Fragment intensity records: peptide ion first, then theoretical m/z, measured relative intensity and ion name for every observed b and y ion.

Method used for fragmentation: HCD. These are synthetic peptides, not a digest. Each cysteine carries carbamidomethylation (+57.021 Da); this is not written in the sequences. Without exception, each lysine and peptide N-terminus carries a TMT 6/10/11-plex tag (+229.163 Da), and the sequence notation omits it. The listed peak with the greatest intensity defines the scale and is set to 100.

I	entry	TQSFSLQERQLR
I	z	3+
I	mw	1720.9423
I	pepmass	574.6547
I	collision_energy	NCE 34
m/e        rel_int %  Ion
175.119    100        y1
286.685    19         y4^2
288.203    16         y2
331.218    19         b1
351.206    4          y5^2
416.262    24         y3
459.276    38         b2
471.778    3          y7^2
515.294    6          y8^2
546.308    78         b3
572.363    10         y4
588.828    5          y9^2
632.344    13         y10^2
653.851    18         b9^2
693.377    39         b4
696.373    16         y11^2
717.881    12         b10^2
774.423    26         b11^2
780.409    55         b5
893.493    11         b6
1021.552   8          b7
1150.594   6          b8
1391.739   4          y11

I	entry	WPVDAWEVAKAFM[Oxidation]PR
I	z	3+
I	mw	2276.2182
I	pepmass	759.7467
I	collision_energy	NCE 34
m/e        rel_int %  Ion
175.119    13         y1
272.172    13         y2
416.250    100        b1
582.842    20         y8^2
727.398    47         b4
740.403    7          y10^2
775.921    40         y11^2
798.435    20         b5
820.964    20         b10^2
856.482    13         b11^2
930.016    7          b12^2
931.495    60         y14^2

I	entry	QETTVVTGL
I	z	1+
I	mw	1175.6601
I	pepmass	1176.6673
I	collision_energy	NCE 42
m/e        rel_int %  Ion
132.102    1          y1
189.123    2          y2
290.171    1          y3
358.229    92         b1
487.271    100        b2
588.319    86         b3
689.367    79         b4
788.435    16         b5
887.504    4          b6